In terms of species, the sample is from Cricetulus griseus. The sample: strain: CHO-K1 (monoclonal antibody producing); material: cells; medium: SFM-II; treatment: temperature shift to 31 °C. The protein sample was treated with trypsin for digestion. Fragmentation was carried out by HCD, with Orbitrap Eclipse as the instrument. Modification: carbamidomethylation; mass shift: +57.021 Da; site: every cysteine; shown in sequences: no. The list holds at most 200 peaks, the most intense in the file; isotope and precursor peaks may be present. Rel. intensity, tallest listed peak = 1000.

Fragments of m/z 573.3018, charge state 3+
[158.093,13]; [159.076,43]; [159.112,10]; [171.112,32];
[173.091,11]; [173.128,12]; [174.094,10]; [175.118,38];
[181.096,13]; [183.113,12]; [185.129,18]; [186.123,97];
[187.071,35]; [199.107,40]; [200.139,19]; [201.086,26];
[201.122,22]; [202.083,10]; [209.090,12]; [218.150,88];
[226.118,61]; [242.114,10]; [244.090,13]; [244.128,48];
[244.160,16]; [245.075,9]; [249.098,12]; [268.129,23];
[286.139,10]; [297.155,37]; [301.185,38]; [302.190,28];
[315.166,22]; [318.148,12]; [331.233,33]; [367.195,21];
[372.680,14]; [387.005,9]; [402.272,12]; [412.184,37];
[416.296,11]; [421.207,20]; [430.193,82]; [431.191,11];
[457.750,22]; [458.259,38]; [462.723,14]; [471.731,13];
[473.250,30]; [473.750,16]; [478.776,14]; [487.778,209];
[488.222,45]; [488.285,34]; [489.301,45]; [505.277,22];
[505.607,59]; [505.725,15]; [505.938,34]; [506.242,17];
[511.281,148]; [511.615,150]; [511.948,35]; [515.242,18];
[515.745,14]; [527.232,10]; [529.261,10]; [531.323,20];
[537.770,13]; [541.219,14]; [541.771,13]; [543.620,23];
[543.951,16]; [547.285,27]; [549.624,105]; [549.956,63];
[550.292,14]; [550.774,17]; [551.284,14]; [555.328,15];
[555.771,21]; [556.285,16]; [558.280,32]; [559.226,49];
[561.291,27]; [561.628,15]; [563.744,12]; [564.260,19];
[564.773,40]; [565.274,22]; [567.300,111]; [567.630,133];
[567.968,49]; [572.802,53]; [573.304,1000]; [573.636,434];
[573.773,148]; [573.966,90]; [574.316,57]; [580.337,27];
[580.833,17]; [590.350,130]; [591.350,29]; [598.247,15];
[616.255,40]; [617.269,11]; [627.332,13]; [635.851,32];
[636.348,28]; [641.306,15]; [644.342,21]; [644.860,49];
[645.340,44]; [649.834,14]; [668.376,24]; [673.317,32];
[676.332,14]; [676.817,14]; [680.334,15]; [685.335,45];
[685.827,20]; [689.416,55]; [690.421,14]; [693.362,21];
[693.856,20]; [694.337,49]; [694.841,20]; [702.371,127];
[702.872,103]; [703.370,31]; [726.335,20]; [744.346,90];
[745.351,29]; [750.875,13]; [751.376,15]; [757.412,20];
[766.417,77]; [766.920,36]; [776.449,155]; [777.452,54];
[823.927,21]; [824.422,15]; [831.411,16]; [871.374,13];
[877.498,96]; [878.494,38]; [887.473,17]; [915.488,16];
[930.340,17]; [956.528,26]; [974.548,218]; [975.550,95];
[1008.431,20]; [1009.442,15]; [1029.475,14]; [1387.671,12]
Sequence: ADKDEGKPTSVTSALAK - 99%
PTMs: none
Chemical formula: C72H124N20O28
Matched intensity: 76%
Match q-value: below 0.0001
Protein match: MICOS complex subunit MIC60 (Immt, A0A9J7JYY5)
Location: 168-184
Species: Cricetulus griseus
Residues whose order the peaks leave open: A16-K17
Ion assignments: 218.15 is y2+, 331.23 is y3+, 402.27 is y4+, 489.30 is y5+, 590.35 is y6+, 689.42 is y7+, 776.45 is y8+, 877.50 is y9+, 974.55 is y10+, 487.78 is y10++, 580.34 is y12++, 644.86 is y13++, 702.37 is y14++, 766.42 is y15++, 511.28 is y15+++, 823.93 is y16++, 549.62 is y16+++, 187.07 is b2+, 315.17 is b3+, 430.19 is b4+, 616.26 is b6+, 744.35 is b7+, 372.68 is b7++, 421.21 is b8++, 471.73 is b9++, 1029.48 is b10+, 515.24 is b10++, 564.77 is b11++, 1387.67 is b14+, 694.34 is b14++, 750.88 is b15++, 200.14 is y2-H2O+, 201.12 is y2-NH3+, 956.53 is y10-H2O+, 478.78 is y10-H2O++, 635.85 is y13-H2O++, 693.36 is y14-H2O++, 757.41 is y15-H2O++, 297.16 is b3-H2O+, 412.18 is b4-H2O+, 541.22 is b5-H2O+, 598.25 is b6-H2O+, 726.34 is b7-H2O+, 462.72 is b9-H2O++, 506.24 is b10-H2O++, 555.77 is b11-H2O++, 685.34 is b14-H2O++, 685.83 is b14-NH3++, 159.08 is a2+, 567.30 is prec-H2O+++, 567.63 is prec-NH3+++, 573.30 is prec+++, 171.11 is PT-CO internal, 181.10 is PT-H2O internal, 185.13 is AL internal, 186.12 is GK internal, 199.11 is PT internal, 244.13 is DK internal, 245.08 is DE internal, 268.13 is PTS-H2O internal, 286.14 is PTS internal, 511.62 is y15+++ 13C, 511.95 is y15+++ 13C2, 515.75 is b10++ 13C, 549.96 is y16+++ 13C, 550.29 is y16+++ 13C2, 565.27 is b11++ 13C, 567.97 is prec-NH3+++ 13C, 573.64 is prec+++ 13C, 573.97 is prec+++ 13C2, 580.83 is y12++ 13C, 591.35 is y6+ 13C, 636.35 is y13-H2O++ 13C, 690.42 is y7+ 13C, 694.84 is b14++ 13C, 702.87 is y14++ 13C, 703.37 is y14++ 13C2, 745.35 is b7+ 13C, 751.38 is b15++ 13C, 766.92 is y15++ 13C, 777.45 is y8+ 13C, 824.42 is y16++ 13C, 878.49 is y9+ 13C, 975.55 is y10+ 13C